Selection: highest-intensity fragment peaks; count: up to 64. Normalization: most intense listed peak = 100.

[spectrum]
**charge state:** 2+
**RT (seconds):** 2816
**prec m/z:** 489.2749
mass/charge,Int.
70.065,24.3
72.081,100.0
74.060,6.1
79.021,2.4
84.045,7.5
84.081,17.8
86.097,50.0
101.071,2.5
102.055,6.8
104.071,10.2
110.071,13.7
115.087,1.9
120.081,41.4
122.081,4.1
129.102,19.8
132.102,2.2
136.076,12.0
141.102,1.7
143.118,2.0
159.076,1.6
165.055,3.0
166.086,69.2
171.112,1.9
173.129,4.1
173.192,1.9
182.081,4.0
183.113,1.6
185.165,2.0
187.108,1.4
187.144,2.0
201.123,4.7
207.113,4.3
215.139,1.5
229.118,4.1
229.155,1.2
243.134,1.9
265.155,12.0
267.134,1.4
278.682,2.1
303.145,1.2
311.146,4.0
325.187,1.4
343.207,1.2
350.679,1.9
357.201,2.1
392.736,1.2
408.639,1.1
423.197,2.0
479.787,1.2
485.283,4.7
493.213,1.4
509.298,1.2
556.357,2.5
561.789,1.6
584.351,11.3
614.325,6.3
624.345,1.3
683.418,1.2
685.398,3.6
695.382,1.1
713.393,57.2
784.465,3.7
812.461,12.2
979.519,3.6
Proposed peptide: VSRAAVEVF
Confidence: almost certain, 99%
Other contenders: n/a
Chemical formula: C44H72N12O13; Intensity explained: 60%; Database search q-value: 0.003; Protein match: HAUS augmin-like complex subunit 7 (HAUS7, Q99871); Taxon: Homo sapiens; Precursor neutral mass: 976.535 Da; Stretches of unproven order: V1-S2
Assignments: 72.08 (immonium V); 84.05 (immonium E-H2O); 102.06 (immonium E); 120.08 (immonium F); 143.12 (AV-CO internal); 166.09 (y1); 171.11 (AV internal); 187.11 (b2); 201.12 (VE-CO internal); 229.12 (VE internal); 265.16 (y2); 343.21 (b3); 357.20 (b7++); 485.28 (b5); 556.36 (a6); 584.35 (b6); 685.40 (a7); 695.38 (b7-H2O); 713.39 (b7); 784.47 (a8); 812.46 (b8)

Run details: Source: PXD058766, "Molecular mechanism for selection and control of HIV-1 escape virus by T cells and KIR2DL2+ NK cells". The study covers Homo sapiens and Human immunodeficiency virus 1. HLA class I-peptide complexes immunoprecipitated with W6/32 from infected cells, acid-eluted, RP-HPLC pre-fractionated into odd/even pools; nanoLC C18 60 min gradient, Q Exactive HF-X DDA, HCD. Conditions of this sample: strain: CD4.221-C*12:02; material: B lymphoblastoid cells; treatment: HIV-1 NL4-3 PolV472A infection; genotype: virus Pol V472A mutant; time: 3 days post infection; extract: HLA class I peptides (W6/32 immunoprecipitation); fraction: odd fraction pool. Peptides analyzed as is, no protease digest.